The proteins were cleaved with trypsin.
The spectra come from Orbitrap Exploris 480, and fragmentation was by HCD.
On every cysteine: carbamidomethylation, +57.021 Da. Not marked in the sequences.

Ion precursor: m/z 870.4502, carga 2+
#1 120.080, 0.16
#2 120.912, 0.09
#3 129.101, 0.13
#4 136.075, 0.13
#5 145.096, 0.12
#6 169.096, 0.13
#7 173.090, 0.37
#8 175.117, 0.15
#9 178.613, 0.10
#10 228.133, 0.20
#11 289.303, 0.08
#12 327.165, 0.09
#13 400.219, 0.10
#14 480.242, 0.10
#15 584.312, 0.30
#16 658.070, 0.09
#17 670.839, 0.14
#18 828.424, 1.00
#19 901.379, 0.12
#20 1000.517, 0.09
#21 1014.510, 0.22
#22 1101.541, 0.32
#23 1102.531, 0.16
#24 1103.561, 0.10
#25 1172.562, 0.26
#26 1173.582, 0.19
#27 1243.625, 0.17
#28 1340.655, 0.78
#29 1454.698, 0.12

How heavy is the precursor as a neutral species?
1738.886 Da = 2 × (m/z − 1.00728).

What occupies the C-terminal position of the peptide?
It is proline (P).

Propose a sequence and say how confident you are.
TALNPAASWPFPTGGRP (0.99)

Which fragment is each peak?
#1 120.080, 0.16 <Imm-F>
#2 120.912, 0.09 <none>
#3 129.101, 0.13 <none>
#4 136.075, 0.13 <none>
#5 145.096, 0.12 <a2>
#6 169.096, 0.13 <int(PA)>
#7 173.090, 0.37 <b2>
#8 175.117, 0.15 <none>
#9 178.613, 0.10 <none>
#10 228.133, 0.20 <int(LN)>
#11 289.303, 0.08 <none>
#12 327.165, 0.09 <int(PAAS)>
#13 400.219, 0.10 <b4>
#14 480.242, 0.10 <b5-17>
#15 584.312, 0.30 <y6>
#16 658.070, 0.09 <none>
#17 670.839, 0.14 <y13(2+)>
#18 828.424, 1.00 <y8>
#19 901.379, 0.12 <none>
#20 1000.517, 0.09 <none>
#21 1014.510, 0.22 <y9>
#22 1101.541, 0.32 <y10>
#23 1102.531, 0.16 <none>
#24 1103.561, 0.10 <none>
#25 1172.562, 0.26 <y11>
#26 1173.582, 0.19 <none>
#27 1243.625, 0.17 <y12>
#28 1340.655, 0.78 <y13>
#29 1454.698, 0.12 <y14>

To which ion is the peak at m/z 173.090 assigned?
At m/z 173.090 the ion is b2, which denotes the first 2 residues (TA), charge 1+.

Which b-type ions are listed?
b2 and b4.

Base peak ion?
It is y8 at m/z 828.424: the last 8 residues (PFPTGGRP), charge 1+.